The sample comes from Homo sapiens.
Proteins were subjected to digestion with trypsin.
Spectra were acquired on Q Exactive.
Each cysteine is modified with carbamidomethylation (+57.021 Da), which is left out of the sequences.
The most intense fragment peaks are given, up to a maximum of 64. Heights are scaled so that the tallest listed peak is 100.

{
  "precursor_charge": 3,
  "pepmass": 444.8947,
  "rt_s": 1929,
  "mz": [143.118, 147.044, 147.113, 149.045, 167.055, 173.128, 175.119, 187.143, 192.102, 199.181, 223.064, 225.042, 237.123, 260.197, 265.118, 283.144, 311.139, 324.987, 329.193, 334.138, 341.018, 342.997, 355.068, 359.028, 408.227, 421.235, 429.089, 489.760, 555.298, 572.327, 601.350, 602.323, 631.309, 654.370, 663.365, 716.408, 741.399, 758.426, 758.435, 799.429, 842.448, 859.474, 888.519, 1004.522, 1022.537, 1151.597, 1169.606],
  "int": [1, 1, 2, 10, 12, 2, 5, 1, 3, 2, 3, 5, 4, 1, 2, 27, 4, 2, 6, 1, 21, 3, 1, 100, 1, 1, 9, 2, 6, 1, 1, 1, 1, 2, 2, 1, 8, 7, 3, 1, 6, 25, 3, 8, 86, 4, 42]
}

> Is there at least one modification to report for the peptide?
No modifications to list.

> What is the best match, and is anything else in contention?
YFYTSVSRPGR (firm, 99%)

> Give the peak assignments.
175.119: y1
237.123: internal-YT-CO
265.118: internal-YT
283.144: a2
311.139: b2
329.193: y3
421.235: y8-H2O^2
555.298: y5-NH3
572.327: y5
654.370: y6-NH3
741.399: y7-NH3
758.426: y7
842.448: y8-NH3
859.474: y8
1004.522: y9-H2O
1022.537: y9
1151.597: y10-H2O
1169.606: y10

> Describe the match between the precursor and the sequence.
That is an error of 0.0 ppm, since the calculated m/z is 444.8947.